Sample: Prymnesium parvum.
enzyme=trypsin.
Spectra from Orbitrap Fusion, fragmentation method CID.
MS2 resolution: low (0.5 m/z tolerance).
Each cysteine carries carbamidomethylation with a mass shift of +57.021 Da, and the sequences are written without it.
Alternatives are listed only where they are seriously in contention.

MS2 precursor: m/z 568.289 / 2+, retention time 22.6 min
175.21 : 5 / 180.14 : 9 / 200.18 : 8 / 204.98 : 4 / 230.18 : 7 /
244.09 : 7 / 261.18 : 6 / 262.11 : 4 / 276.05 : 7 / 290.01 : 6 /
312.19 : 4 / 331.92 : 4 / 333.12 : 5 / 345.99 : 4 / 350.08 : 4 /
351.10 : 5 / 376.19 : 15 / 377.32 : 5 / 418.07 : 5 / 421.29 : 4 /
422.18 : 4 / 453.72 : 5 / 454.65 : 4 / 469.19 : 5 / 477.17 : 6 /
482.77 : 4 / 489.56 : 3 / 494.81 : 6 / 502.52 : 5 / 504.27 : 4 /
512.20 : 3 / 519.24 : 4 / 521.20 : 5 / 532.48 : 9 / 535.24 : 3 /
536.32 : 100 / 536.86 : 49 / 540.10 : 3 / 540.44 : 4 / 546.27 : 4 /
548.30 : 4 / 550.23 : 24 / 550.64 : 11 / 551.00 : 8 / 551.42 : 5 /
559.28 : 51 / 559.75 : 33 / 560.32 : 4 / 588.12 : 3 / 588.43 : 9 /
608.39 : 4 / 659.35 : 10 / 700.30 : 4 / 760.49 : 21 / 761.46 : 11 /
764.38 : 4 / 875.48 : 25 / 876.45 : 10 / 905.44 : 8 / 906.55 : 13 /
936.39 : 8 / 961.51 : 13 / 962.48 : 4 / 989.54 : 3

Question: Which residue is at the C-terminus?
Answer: It is arginine (R).

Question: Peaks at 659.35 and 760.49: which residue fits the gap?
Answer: The gap equals 101.14 and corresponds to threonine (T), which has a residue mass of 101.05.

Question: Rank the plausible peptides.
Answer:
#1 LM(ox)DTAGLKDR	99%

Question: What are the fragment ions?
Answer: 175.21 (y1), 588.43 (y5), 659.35 (y6), 760.49 (y7), 875.48 (y8), 261.18 (b2), 376.19 (b3), 477.17 (b4), 548.30 (b5), 961.51 (b9), 700.30 (b7-H2O), 559.28 (parent-H2O++), 377.32 (b3 M+1), 761.46 (y7 M+1), 876.45 (y8 M+1), 962.48 (b9 M+1)

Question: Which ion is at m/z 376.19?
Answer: At m/z 376.19: b3, corresponding to the first 3 residues (LMD), charge 1+.

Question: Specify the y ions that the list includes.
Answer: y1, y5, y6, y7 and y8.

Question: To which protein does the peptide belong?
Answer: Sugar phosphate transporter domain-containing protein (AB1Y20_012577, A0AB34II93), residues 236 to 245.

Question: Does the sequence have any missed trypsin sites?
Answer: 1, after K8.